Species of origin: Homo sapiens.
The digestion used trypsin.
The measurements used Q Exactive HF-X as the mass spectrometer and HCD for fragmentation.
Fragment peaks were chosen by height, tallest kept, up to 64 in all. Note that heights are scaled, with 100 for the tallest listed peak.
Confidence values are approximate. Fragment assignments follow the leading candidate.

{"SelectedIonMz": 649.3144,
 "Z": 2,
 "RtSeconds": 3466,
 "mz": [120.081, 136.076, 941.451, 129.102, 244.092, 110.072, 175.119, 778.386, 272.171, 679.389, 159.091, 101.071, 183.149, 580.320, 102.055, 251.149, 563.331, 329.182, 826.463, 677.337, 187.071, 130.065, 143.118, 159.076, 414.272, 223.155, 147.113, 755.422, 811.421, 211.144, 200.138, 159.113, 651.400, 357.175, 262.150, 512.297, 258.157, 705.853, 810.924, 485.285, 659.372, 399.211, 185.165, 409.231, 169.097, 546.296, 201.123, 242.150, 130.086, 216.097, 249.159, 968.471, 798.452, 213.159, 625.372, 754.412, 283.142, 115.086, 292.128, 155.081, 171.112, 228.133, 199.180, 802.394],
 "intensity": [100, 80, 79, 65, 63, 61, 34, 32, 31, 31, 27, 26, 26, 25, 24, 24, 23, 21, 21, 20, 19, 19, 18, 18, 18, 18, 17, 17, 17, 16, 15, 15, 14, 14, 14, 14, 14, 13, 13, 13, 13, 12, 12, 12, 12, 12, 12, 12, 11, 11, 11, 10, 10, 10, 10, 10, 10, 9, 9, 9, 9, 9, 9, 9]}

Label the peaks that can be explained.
[(175.119, "y1 +R"), (677.337, "y6"), (778.386, "y7 +T"), (941.451, "y8 +Y"), (187.071, "b2 +DA"), (244.092, "b3 +G"), (357.175, "b4 +I"), (159.076, "a2"), (216.097, "a3"), (329.182, "a4"), (242.150, "internal-AGI"), (136.076, "imm. Y")]

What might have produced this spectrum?
DAGIYTCIATNR [0.99]

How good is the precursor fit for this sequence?
The calculated value is m/z 649.3139, and the resulting error is +0.8 ppm.